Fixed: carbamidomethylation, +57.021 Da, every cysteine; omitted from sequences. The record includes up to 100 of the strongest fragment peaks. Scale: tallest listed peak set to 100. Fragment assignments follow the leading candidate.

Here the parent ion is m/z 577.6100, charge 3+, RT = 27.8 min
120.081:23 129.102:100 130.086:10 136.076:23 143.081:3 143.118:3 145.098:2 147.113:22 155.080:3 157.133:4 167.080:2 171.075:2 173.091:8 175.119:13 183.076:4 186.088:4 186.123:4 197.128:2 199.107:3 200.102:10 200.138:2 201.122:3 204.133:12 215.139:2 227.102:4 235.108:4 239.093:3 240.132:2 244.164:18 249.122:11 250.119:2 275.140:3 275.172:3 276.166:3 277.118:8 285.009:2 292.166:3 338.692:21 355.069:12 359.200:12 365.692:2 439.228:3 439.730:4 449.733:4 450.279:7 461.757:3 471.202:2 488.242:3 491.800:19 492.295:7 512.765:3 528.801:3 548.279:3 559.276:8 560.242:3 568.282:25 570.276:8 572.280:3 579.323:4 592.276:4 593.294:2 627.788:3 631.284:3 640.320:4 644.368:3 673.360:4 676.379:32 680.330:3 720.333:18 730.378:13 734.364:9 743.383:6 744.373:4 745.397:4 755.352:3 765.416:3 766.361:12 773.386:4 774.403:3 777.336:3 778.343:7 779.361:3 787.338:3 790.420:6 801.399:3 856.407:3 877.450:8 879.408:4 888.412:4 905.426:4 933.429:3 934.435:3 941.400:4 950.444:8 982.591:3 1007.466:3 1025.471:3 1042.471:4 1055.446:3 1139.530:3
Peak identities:
- 120.081: immonium F
- 129.102: y(1)-H2O
- 130.086: y(1)-NH3
- 136.076: immonium Y
- 147.113: y(1)
- 275.140: b(2)-NH3
- 292.166: b(2)
- 338.692: y(5) 2+
- 450.279: y(3)
- 471.202: b(8) 2+
- 570.276: y(9) 2+
- 579.323: y(4)
- 592.276: b(5)
- 627.788: y(10) 2+
- 676.379: y(5)
- 720.333: y(12) 2+
- 773.386: y(6)-NH3
- 790.420: y(6)
- 888.412: y(7)-NH3
- 941.400: b(8)
- 1055.446: b(9)
- 1139.530: y(9)
Potential peptides:
#1 YKGQDSFDNPEFRK | 99%
PTMs: none | Cleavages seen: 8 of 13 | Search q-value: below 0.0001 | Precursor neutral mass: 1729.808 Da | Order not shown by the fragments: Y1-K2, G3-Q4, S6-D8, F12-R13

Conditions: Derived from Nasonia vitripennis. Peptides were produced with trypsin as the protease. Tandem mass spectra were obtained on Q Exactive HF.